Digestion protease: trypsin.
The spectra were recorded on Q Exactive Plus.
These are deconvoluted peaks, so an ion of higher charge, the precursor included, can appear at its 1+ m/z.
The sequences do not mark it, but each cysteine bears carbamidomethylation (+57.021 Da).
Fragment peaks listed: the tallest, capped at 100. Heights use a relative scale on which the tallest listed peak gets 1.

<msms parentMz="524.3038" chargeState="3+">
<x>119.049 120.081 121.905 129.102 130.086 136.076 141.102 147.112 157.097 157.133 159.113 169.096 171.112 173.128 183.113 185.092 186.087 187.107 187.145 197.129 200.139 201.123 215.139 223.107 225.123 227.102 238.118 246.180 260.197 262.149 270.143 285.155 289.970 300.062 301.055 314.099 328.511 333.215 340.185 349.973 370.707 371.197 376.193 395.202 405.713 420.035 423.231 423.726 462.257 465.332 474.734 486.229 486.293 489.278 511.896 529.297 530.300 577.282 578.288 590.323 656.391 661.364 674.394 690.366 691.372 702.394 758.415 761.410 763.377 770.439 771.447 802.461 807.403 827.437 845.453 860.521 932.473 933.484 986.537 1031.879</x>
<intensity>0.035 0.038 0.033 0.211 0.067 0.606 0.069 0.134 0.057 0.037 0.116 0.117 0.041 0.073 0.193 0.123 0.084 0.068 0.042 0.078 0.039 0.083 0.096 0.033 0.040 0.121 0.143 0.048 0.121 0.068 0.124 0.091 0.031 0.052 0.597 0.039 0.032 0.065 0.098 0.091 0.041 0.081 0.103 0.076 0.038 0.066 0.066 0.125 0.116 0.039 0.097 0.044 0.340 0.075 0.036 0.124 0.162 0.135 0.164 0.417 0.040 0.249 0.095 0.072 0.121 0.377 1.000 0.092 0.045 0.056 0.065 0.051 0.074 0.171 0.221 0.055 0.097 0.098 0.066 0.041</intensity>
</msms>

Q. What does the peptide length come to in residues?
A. A total of 14 residues.

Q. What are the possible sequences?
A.
1. ITRPYAVNAVPELK [99%]

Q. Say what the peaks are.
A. imm Y (136.076), b6 (702.394), y4 (486.293), y1-H2O (129.102), y1 (147.112), y2 (260.197), y9-NH3^2+ (462.257), int. PEL (340.185), b2 (215.139), a6 (674.394), int. AVN (285.155), b2-H2O (197.129), y1-NH3 (130.086), b9 (986.537), y7 (770.439), a2 (187.145), y6 (656.391)